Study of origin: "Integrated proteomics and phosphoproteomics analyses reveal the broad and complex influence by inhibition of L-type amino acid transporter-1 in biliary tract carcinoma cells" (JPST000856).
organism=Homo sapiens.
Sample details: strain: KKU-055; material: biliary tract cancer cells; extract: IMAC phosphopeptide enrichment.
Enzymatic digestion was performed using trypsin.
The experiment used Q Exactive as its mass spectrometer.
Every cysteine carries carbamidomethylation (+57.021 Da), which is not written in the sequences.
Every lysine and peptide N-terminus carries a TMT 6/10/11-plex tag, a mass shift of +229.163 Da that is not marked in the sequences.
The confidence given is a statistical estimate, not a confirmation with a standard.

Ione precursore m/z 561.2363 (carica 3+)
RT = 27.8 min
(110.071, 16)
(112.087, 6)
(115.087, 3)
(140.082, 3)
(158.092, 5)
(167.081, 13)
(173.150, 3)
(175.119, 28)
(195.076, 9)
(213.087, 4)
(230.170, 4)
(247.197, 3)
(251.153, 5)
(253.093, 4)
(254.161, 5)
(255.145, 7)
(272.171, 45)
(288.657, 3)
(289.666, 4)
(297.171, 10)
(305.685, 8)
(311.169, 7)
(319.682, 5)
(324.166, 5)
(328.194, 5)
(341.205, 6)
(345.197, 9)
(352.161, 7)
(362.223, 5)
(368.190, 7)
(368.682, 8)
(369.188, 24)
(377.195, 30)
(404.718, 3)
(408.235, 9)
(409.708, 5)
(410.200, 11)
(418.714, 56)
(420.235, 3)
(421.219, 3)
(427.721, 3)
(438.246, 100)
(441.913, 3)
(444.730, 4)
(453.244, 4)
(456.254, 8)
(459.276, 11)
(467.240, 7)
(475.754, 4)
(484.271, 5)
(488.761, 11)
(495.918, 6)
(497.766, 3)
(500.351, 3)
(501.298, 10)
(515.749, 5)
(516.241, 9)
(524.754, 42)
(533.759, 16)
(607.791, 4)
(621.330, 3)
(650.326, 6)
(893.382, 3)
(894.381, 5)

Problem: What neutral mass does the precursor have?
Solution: Taking the proton mass 1.00728 off the m/z and then multiplying by 3 gives 1680.687 Da.

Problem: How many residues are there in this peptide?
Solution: It has 11 residues.

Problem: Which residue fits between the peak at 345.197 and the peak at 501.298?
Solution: Observed 156.101, residue mass 156.101, matched to arginine (R).

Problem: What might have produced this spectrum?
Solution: DRHDT[Phospho]PDPS[Phospho]PR
Probability: 99%

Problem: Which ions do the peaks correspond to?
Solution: 175.119 y1; 272.171 y2; 345.197 b1; 501.298 b2; 251.153 b2++; 319.682 b3++; 377.195 b4++; 158.092 y1-NH3; 254.161 y2-H2O; 255.145 y2-NH3; 438.246 y4-H3PO4; 650.326 y6-H3PO4; 484.271 b2-NH3; 621.330 b3-NH3; 311.169 b3-NH3++; 368.190 b4-H2O++; 368.682 b4-NH3++; 418.714 b5-H3PO4++; 467.240 b6-H3PO4++; 524.754 b7-H3PO4++; 213.087 internal-PD; 253.093 internal-HD; 110.071 Imm-H; 112.087 Imm-R-NH3; 230.170 cleaved tag